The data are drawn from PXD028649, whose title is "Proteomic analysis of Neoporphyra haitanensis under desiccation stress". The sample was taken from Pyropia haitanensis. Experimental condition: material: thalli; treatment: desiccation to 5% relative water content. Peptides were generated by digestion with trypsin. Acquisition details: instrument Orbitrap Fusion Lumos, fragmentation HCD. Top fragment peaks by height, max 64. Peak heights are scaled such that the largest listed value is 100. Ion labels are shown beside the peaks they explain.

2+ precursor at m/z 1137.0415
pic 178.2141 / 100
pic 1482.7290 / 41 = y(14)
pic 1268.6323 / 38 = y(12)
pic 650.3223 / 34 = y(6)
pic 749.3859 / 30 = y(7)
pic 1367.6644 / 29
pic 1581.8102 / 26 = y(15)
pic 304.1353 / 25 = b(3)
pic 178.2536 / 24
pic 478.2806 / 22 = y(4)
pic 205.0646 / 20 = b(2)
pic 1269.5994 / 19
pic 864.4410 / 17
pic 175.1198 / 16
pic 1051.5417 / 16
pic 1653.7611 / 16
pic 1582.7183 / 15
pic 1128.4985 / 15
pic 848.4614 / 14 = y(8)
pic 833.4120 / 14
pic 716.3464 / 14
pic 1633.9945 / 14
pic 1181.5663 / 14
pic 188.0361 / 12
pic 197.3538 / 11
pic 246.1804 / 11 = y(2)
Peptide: GM[+15.9949]VESTAVDVSMTTVVGDTMVK, 90%
PTMs: oxidation on M2
Molecular formula: C93H161N23O36S3
Theoretical neutral mass: 2272.0637 Da
Bond coverage: 10 of 21
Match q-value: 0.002
From protein: Uncharacterized protein (I4F81_009581, A0ACC3CAQ7)
Observed mass: 2272.068 Da
Residues whose order the peaks leave open: G1-M2, E4-A7, D9-V10, S11-T14, G17-D18, T19-M20, V21-K22